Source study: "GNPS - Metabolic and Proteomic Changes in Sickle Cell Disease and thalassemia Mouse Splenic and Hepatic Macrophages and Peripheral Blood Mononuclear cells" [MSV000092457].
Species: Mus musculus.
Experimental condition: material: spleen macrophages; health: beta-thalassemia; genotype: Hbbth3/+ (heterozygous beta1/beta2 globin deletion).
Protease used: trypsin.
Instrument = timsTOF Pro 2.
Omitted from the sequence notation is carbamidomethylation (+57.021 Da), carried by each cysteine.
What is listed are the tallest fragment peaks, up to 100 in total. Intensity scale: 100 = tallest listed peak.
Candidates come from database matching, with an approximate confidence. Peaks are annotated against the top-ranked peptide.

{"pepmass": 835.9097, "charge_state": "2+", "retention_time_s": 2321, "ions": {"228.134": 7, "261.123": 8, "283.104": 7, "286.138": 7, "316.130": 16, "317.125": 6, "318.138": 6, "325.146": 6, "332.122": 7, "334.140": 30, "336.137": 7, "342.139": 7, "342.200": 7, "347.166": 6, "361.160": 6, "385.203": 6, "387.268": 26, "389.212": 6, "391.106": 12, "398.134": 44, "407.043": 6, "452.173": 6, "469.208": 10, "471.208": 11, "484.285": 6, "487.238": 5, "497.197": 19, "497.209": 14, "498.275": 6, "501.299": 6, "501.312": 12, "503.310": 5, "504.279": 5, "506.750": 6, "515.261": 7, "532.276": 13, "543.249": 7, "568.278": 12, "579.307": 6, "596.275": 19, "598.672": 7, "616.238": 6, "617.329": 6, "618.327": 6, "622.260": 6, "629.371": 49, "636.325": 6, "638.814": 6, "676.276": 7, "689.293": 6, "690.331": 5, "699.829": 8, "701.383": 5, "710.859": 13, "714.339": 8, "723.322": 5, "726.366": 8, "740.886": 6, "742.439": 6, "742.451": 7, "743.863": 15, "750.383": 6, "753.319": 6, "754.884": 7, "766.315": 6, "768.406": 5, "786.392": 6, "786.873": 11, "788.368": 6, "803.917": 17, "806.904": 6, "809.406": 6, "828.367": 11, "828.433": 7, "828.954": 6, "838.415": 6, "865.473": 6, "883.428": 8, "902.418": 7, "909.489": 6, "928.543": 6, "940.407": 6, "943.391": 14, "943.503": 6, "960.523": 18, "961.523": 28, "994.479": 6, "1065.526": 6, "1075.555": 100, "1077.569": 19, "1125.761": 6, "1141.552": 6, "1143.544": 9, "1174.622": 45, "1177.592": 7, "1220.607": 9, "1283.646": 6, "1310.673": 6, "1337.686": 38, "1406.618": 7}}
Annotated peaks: 387.268 [y3], 501.312 [y4], 629.371 [y5], 742.451 [y6], 960.523 [y7], 1075.555 [y8], 1174.622 [y9], 1337.686 [y10], 786.392 [y12²⁺], 334.140 [b3], 497.209 [b4], 596.275 [b5], 484.285 [y4-NH3], 943.503 [y7-NH3], 579.307 [y9-NH3²⁺], 316.130 [b3-H2O], 532.276 [b5-CH4SO], 469.208 [a4], 568.278 [a5], 803.917 [parent-CH4SO²⁺], 398.134 [internal-SM[+15.9949]Y]
Leading candidate: VSM[+15.9949]YVDW[+31.9898]IQNVLR [very likely]
PTMs: oxidation on M3 and dioxidation on W7; Elemental formula: C74H115N19O23S; Matched intensity: 45%; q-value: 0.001; Protein: Myeloblastin (Prtn3, Q61096); Order taken from the database: S2-M3, V11-R13